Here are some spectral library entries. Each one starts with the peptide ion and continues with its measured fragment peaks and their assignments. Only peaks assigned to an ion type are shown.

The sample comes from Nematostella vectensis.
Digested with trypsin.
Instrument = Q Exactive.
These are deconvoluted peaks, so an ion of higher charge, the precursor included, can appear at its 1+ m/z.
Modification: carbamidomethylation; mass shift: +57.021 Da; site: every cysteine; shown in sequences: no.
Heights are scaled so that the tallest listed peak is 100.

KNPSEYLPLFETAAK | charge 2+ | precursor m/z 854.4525
120.0808 10 immonium F
129.1024 100 y1-18
130.0861 5 y1-17
136.0757 4 immonium Y
147.1129 11 y1
218.1502 9 y2
226.1185 22 b2-17
243.1456 19 b2
314.1334 6 int(PSE)
390.2361 10 y4
449.2017 4 int(FETA)
477.1969 11 int(PSEY)
487.2551 6 int(PLFE)
519.2751 5 y5
590.2837 6 int(PSEYL)
659.3372 4 int(PLFETA)
666.3474 4 y6
832.4155 13 b7
845.9319 5 precursor-17(2+)
876.4818 67 y8
989.5688 13 y9
1042.5446 4 b9
1152.6270 18 y10
1281.6750 12 y11
1368.6952 10 y12
1465.7543 84 y13
Certainty: 99%